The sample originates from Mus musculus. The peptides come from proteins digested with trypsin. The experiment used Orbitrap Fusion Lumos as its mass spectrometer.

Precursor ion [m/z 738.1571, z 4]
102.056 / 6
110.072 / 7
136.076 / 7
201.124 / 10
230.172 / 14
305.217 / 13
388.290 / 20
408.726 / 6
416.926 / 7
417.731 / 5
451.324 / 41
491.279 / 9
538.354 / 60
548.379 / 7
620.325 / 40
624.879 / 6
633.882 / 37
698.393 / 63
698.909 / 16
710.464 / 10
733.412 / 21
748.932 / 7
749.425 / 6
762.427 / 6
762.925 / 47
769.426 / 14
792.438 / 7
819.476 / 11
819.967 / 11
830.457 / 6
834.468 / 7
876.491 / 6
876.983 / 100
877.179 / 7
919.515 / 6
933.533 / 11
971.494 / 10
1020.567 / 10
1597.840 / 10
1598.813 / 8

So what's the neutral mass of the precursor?
Take the m/z, subtract 1.00728, multiply what remains by 4, and you get 2948.599 Da.

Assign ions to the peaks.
{"immonium E": 102.056, "internal LS": 201.124, "intact tag": 305.217, "y(1)": 451.324, "b(2)": 491.279, "y(2)": 538.354, "b(3)": 620.325, "b(6)-H2O 2+": 624.879, "b(6) 2+": 633.882, "y(3)": 698.393, "b(4)": 733.412, "b(8) 2+": 762.925, "y(4)": 769.426, "b(9) 2+": 819.476, "b(5)": 834.468, "b(10) 2+": 876.983, "b(11) 2+": 933.533, "y(6)": 971.494}

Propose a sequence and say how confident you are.
[TMTpro]-GEEITK[TMTpro]EEIDILSDAC[Carbamidomethyl]SK[TMTpro]
Conf.: 0.99